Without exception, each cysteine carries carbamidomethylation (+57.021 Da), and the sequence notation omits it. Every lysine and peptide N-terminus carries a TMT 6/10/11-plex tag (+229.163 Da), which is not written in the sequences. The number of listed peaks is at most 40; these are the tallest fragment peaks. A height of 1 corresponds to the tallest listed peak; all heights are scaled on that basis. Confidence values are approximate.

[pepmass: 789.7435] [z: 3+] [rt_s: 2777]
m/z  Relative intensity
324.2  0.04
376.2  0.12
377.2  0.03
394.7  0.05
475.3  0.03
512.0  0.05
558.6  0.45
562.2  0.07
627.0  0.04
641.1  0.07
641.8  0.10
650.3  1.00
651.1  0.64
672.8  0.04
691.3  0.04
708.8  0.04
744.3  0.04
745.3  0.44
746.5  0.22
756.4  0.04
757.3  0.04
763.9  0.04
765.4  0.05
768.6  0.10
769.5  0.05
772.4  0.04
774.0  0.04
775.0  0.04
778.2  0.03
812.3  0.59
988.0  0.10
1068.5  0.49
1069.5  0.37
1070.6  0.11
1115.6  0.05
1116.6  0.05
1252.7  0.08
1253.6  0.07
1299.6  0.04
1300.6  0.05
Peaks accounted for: 376.2 is y1, 377.2 is y1 isotope, 394.7 is y5++, 475.3 is y2, 558.6 is y8++, 562.2 is y3, 627.0 is b9++, 641.8 is y10-NH3++ or y10-H2O++, 650.3 is y10++, 691.3 is y4, 745.3 is b4, 812.3 is y13++, 1068.5 is b7, 1069.5 is b7 isotope, 1115.6 is y8, 1252.7 is b9, 1253.6 is b9 isotope, 1299.6 is y10
Possible peptides:
- LECLPPEPSPDDPESVK: 0.99
Molecular formula: C98[13C]8H169N21[15N]2O35S
Mass error: +0.2 ppm
Intensity explained: 68%
Bonds covered: 8 of 16
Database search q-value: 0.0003
Residues whose order the peaks leave open: L1-L4, P5-E7, P8-S9, P10-D12

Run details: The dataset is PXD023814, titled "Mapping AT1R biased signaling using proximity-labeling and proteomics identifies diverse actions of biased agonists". Origin (species): Homo sapiens. Experimental condition: material: cells (streptavidin-enriched proximity-labeled proteins); genotype: doxycycline-inducible AT1R-APEX overexpression; extract: biotin-streptavidin enrichment; method: TMT multiplexed labeling, Orbitrap. Protein cleavage by trypsin. The fragments were produced by CID. MS2 resolution: low (0.5 m/z tolerance).